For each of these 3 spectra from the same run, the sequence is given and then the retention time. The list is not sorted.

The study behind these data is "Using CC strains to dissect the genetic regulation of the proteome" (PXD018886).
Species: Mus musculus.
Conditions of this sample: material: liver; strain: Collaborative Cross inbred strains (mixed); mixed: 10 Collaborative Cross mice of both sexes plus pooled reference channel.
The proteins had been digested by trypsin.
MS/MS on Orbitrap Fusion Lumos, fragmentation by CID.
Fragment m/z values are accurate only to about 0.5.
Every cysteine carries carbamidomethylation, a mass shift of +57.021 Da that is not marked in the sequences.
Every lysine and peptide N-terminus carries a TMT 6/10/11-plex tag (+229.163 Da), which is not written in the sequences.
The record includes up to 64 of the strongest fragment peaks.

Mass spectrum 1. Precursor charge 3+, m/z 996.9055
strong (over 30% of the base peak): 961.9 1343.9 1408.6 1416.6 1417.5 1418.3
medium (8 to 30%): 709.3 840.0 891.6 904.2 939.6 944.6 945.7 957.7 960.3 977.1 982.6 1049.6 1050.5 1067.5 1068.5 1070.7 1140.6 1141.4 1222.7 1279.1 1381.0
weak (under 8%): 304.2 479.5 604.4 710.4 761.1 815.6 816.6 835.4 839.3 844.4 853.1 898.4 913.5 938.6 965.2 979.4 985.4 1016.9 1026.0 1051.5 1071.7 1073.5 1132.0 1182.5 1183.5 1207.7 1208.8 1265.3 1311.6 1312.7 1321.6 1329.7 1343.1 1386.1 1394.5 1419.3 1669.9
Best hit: GTKVILHLKEDQTEYLEER, secure
Annotated peaks: [(304.2, "y2"), (709.3, "y5"), (1067.5, "y8"), (1182.5, "y9"), (1311.6, "y10"), (891.6, "y12(2+)"), (960.3, "y13(2+)"), (1073.5, "y15(2+)"), (844.4, "b4"), (957.7, "b5"), (479.5, "b5(2+)"), (1070.7, "b6"), (1207.7, "b7"), (604.4, "b7(2+)"), (840.0, "b9(2+)"), (904.2, "b10(2+)"), (961.9, "b11(2+)"), (1140.6, "b14(2+)"), (1222.7, "b15(2+)"), (1279.1, "b16(2+)"), (1049.6, "y8-18"), (1050.5, "y8-17"), (939.6, "b5-18"), (710.4, "y5+i"), (1051.5, "y8-17+i"), (1068.5, "y8+i"), (1071.7, "b6+i")]
Eluted at 58.2 min

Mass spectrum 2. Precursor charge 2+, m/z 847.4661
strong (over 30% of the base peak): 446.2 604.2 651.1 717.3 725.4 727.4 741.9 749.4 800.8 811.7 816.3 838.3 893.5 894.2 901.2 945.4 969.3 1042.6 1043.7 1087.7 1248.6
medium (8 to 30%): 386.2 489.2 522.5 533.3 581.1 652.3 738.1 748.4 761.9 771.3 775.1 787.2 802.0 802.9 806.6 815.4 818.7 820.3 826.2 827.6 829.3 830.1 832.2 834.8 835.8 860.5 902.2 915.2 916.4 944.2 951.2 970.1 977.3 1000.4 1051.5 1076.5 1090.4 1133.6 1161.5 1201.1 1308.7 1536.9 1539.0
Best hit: GVFAIVEMGDISAR, probable
Annotated peaks: [(446.2, "y4"), (749.4, "y7"), (977.3, "y9"), (489.2, "y9(2+)"), (1090.4, "y10"), (1161.5, "y11"), (386.2, "b2"), (533.3, "b3"), (604.2, "b4"), (717.3, "b5"), (816.3, "b6"), (945.4, "b7"), (1076.5, "b8"), (1133.6, "b9"), (1248.6, "b10"), (838.3, "precursor-18(2+)")]
Eluted at 114.2 min

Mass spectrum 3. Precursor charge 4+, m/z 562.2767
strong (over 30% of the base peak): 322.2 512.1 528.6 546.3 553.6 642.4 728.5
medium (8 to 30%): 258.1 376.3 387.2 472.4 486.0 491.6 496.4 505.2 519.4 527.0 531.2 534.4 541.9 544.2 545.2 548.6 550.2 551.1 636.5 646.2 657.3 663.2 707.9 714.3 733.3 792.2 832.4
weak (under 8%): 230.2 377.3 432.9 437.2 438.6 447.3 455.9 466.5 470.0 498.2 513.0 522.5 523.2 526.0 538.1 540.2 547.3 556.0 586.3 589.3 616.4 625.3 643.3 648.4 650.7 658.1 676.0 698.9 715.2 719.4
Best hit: WDDSVTHTFHQLLDM(ox)R, secure
Annotated peaks: [(322.2, "y2"), (437.2, "y3"), (550.2, "y4"), (663.2, "y5"), (657.3, "y10(2+)"), (707.9, "y11(2+)"), (472.4, "y11(3+)"), (534.4, "y13(3+)"), (531.2, "b2"), (646.2, "b3"), (733.3, "b4"), (832.4, "b5"), (586.3, "b8(2+)"), (728.5, "b10(2+)"), (486.0, "b10(3+)"), (528.6, "b11(3+)"), (642.4, "b14(3+)"), (551.1, "y4+i")]
Eluted at 95.5 min